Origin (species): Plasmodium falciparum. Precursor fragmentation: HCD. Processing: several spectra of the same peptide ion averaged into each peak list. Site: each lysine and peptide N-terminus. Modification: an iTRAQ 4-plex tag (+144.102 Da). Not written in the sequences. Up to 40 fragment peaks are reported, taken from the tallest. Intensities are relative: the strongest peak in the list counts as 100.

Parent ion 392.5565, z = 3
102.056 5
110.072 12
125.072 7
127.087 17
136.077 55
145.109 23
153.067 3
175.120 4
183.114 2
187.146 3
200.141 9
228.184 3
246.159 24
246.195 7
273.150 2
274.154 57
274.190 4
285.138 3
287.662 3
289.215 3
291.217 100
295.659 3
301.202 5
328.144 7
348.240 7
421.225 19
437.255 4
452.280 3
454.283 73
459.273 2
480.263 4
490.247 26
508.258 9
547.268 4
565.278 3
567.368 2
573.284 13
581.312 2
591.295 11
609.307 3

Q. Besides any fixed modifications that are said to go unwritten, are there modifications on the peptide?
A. The answer is no.

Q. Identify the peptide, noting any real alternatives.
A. EFSTIYK, high

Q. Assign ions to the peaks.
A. E immonium = 102.056 | Y immonium = 136.077 | tag ion = 145.109 | a1 = 246.159 | b1 = 274.154 | y1-NH3 = 274.190 | y1 = 291.217 | b2 = 421.225 | y2-NH3 = 437.255 | y2 = 454.283 | a3 = 480.263 | b3-H2O = 490.247 | b3 = 508.258 | y3 = 567.368 | a4 = 581.312 | b4-H2O = 591.295 | b4 = 609.307

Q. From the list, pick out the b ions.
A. b1, b2, b3 and b4.

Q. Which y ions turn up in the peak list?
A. y1, y2 and y3.

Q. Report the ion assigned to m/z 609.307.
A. The peak at m/z 609.307 is assigned to b4, which represents the first 4 residues (EFST), charge 1+.